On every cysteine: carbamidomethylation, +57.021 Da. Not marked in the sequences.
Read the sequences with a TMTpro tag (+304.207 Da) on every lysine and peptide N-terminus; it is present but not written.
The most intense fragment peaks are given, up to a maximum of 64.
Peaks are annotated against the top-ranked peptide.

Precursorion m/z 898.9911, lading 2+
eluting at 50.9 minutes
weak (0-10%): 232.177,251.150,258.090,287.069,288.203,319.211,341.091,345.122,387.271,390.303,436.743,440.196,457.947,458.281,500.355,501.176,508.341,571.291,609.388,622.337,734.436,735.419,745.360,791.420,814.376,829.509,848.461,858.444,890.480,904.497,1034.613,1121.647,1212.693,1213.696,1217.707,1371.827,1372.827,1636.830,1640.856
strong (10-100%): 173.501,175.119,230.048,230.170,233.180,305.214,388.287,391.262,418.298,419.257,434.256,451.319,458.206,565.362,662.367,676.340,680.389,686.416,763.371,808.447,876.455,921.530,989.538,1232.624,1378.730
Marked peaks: y1 +K 451.319 | y2 +N 565.362 | y3 +D 680.389 | y4 +Q 808.447 | y5 +I 921.530 | y6 +L 1034.613 | y7 +S 1121.647 | y9 +PC 1378.730 | b1 +N 419.257 | b3 +PC 676.340 | b4 +S 763.371 | b5 +L 876.455 | b6 +I 989.538 | b8 +QD 1232.624 | y4-NH3 791.420 | y5-NH3 904.497 | b4-H2O 745.360 | b5-H2O 858.444 | a1 391.262 | a5 848.461 | precursor-NH3 2+ 890.480 | int PC 258.090 | int PCS 345.122 | int PCSL 458.206 | int PCSLI 571.291 | intact tag 305.214
Hits:
* NPCSLIQDNK, probability 0.99
Monoisotopic mass: 1795.9748 Da
Precursor mass error: -4.0 ppm
Matched intensity: 54%
Backbone bonds with an ion: 8 of 9
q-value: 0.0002
Protein match: Potassium channel tetramerisation domain containing 12b (Kctd12b, A0A8I6A7D3)
Location: 55-64
Observed mass: 1795.968 Da

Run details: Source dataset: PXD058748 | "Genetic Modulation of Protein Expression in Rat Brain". The biological source of the sample is Rattus norvegicus. Sample conditions: material: whole brain. Digestion of the proteins employed trypsin. Instrument: Orbitrap Fusion, HCD.